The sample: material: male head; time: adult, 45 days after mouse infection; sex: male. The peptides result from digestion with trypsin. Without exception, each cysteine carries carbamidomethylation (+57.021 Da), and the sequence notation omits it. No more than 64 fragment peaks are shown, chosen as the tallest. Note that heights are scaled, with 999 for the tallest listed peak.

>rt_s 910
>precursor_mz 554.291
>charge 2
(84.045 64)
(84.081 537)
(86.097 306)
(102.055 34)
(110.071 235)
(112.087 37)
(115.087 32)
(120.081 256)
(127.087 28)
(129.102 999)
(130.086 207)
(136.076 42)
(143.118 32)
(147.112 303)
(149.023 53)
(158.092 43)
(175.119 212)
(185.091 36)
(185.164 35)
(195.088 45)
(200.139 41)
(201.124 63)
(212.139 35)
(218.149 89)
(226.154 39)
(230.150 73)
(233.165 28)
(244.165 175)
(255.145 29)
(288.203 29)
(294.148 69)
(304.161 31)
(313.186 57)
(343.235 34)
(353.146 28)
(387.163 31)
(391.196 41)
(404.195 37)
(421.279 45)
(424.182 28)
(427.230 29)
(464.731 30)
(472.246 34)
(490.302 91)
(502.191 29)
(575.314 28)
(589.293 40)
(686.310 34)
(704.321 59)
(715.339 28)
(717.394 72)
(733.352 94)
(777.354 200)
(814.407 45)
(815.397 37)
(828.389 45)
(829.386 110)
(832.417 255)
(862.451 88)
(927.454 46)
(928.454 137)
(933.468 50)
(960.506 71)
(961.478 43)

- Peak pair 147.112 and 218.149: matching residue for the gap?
  The spacing of 71.037 matches alanine (A), whose residue mass is 71.037.

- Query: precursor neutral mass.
  By the relation M = (m/z − 1.00728) × 2, M is 1106.567 Da.

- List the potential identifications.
  * FKDDRDIAK - 0.99

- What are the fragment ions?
  147.112: y(1) | 218.149: y(2) | 717.394: y(6) | 832.417: y(7) | 960.506: y(8) | 391.196: b(3) | 777.354: b(6) | 961.478: b(8) | 129.102: y(1)-H2O | 130.086: y(1)-NH3 | 200.139: y(2)-H2O | 201.124: y(2)-NH3 | 814.407: y(7)-H2O | 815.397: y(7)-NH3 | 472.246: y(8)-NH3^2 | 387.163: internal DDR | 502.191: internal DDRD | 84.081: imm. K-NH3 | 86.097: imm. L/I | 112.087: imm. R-NH3 | 120.081: imm. F

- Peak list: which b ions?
  b3, b6 and b8.

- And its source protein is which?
  Dynein light chain (A0A5K4FAR3), residues 34 to 42.